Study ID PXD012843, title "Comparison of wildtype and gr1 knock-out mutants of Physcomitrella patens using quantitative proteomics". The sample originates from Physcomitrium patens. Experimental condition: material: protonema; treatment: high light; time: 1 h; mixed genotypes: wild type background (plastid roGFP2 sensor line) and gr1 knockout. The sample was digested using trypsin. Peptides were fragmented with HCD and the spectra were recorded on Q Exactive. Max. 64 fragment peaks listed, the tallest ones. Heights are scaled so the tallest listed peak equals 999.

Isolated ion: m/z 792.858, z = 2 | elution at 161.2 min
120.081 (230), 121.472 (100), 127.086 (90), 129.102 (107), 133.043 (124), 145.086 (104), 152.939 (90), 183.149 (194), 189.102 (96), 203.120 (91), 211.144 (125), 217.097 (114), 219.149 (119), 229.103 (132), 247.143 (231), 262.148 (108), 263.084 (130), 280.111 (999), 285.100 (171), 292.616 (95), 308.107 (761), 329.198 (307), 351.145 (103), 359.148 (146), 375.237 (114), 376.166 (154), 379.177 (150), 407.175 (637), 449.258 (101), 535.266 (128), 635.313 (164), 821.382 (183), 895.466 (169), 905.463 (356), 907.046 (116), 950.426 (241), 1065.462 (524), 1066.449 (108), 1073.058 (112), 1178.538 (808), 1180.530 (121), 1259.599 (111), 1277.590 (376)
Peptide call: C(cam)FVLDEADEMLSR
Conf.: 0.99
Mods: carbamidomethylation on C1; Chemical formula: C66H105N17O24S2; Calculated monoisotopic mass: 1583.6960 Da; Bonds covered: 8 of 12; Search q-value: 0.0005; Observed mass: 1583.701 Da; Order taken from the database: C1-F2, A7-D8, E9-M10, S12-R13
Annotated peaks:
120.081 230 F immonium
121.472 100 none
127.086 90 none
129.102 107 none
133.043 124 a1
145.086 104 none
152.939 90 none
183.149 194 none
189.102 96 none
203.120 91 none
211.144 125 none
217.097 114 none
219.149 119 FV-CO internal
229.103 132 none
247.143 231 FV internal
262.148 108 y2
263.084 130 none
280.111 999 a2
285.100 171 none
292.616 95 none
308.107 761 b2
329.198 307 none
351.145 103 none
359.148 146 none
375.237 114 y3
376.166 154 none
379.177 150 a3
407.175 637 b3
449.258 101 none
535.266 128 none
635.313 164 y5
821.382 183 y7
895.466 169 none
905.463 356 none
907.046 116 none
950.426 241 y8
1065.462 524 y9
1066.449 108 none
1073.058 112 none
1178.538 808 y10
1180.530 121 none
1259.599 111 y11-H2O
1277.590 376 y11